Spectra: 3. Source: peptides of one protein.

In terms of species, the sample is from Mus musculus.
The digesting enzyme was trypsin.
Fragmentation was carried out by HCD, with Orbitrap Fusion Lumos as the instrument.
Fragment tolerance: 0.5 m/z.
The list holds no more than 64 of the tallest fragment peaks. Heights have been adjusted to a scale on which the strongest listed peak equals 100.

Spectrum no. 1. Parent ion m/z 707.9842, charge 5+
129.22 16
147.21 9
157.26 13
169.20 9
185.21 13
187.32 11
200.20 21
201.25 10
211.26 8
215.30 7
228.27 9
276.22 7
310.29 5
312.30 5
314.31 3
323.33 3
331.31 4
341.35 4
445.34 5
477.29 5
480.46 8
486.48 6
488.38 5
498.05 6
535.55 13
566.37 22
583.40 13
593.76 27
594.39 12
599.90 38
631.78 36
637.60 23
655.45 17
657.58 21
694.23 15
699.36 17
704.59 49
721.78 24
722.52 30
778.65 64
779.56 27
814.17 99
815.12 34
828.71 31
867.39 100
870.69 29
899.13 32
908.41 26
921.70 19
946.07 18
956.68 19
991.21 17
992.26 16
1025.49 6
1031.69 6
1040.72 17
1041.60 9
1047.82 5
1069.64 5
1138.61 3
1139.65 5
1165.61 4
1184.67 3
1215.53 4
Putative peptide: LAEHIEHEQQKLPAATLALEEDLKVFHNALK
Probability correct: 99%
Interpreted peaks: 129.22 y1-H2O | 147.21 y1 | 185.21 b2 | 331.31 y3 | 445.34 y4 | 480.46 b8^2 | 535.55 y9^2 or b9-H2O^2 | 599.90 b16^3 | 637.60 b17^3 | 657.58 y11^2 | 694.23 y19^3 | 704.59 parent-H2O^5 | 778.65 y13^2 | 814.17 y14^2 | 828.71 y7 | 870.69 y15^2 | 899.13 b16^2 | 956.68 y8 or y17^2 | 991.21 b18^2 | 1040.72 y19^2 | 1047.82 b19^2 | 1184.67 y10 | 1215.53 b10

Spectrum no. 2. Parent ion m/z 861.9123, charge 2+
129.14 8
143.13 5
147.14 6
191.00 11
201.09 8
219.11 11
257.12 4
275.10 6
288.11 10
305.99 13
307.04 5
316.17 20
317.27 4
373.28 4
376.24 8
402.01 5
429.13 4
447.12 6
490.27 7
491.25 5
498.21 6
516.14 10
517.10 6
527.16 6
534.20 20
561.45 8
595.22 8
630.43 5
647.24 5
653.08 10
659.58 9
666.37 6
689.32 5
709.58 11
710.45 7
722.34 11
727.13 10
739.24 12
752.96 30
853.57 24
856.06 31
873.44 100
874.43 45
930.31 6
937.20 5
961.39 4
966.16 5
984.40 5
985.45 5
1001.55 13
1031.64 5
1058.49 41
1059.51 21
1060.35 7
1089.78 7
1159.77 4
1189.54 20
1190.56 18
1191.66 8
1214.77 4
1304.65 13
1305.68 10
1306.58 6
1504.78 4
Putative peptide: SMSLDMGQPSQANTKK
Probability correct: 99%
Interpreted peaks: 129.14 y1-H2O | 147.14 y1 | 191.00 a2 | 201.09 b2-H2O | 219.11 b2 | 257.12 y2-H2O | 275.10 y2 | 288.11 b3-H2O | 305.99 b3 | 376.24 y3 | 490.27 y4 | 516.14 b5-H2O | 534.20 b5 | 561.45 y5 | 595.22 y11^2 | 647.24 b6-H2O | 653.08 y12^2 | 689.32 y6 | 709.58 y13^2 | 722.34 b7 | 752.96 y14^2 | 873.44 y8 | 874.43 y8+i | 930.31 b9-NH3 | 984.40 y9-NH3 | 1001.55 y9 | 1058.49 y10 | 1059.51 y10+i | 1189.54 y11 | 1190.56 y11+i | 1304.65 y12 | 1305.68 y12+i | 1504.78 y14

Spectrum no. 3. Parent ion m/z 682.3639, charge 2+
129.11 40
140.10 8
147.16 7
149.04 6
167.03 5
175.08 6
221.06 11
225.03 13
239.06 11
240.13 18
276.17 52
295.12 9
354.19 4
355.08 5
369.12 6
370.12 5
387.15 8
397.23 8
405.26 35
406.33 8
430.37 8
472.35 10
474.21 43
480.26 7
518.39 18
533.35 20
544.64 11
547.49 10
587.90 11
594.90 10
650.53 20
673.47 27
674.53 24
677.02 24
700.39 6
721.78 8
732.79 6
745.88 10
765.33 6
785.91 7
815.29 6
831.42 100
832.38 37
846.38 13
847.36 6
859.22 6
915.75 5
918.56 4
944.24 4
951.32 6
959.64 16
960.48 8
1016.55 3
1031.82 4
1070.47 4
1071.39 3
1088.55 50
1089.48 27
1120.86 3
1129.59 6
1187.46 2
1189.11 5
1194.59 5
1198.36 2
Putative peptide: FKEKPTDLETR
Probability correct: 99%
Interpreted peaks: 175.08 y1 | 276.17 y2 or b2 | 405.26 y3 or b3 | 518.39 y4 | 533.35 b4 | 673.47 parent-H2O^2 | 831.42 y7 | 832.38 y7+i | 846.38 b7 | 847.36 b7+i | 959.64 y8 or b8 | 1088.55 y9 | 1089.48 y9+i

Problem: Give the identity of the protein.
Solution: Neurofibromin (Nf1, Q04690).